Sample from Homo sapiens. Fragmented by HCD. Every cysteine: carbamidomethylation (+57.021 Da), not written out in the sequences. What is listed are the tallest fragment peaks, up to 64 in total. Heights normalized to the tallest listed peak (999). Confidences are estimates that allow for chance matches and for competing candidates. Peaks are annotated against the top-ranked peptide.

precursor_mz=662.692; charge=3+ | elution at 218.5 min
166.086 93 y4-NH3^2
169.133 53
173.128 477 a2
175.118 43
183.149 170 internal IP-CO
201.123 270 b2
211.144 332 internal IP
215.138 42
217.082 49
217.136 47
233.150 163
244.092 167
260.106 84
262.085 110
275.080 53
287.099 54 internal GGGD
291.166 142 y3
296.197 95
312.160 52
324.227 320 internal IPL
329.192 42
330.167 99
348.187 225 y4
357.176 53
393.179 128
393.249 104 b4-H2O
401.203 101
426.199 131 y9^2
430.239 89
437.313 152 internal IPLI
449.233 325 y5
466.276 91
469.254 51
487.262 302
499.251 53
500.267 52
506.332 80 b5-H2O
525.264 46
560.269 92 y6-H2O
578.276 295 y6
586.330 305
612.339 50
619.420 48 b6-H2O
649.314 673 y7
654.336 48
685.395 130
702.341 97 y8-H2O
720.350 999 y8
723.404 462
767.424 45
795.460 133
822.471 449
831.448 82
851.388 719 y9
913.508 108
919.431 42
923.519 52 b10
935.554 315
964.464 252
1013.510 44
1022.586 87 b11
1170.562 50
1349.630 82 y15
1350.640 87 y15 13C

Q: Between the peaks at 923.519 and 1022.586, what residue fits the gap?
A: The gap comes to 99.067. The residue that fits is valine (V), residue mass 99.068.

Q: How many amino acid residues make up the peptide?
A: Number of residues: 21.

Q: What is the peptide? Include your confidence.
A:
  SIPLILGGGDVLMAAETGSGK (confident)

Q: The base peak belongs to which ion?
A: Peak at m/z 720.350, assigned y8: the last 8 residues (AAETGSGK), charge 1+.

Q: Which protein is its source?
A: ATP-dependent RNA helicase DDX1 (DDX1, Q92499), residues 32 to 52.

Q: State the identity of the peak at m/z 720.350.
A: The peak at m/z 720.350 comes from y8, that is, the last 8 residues (AAETGSGK), charge 1+.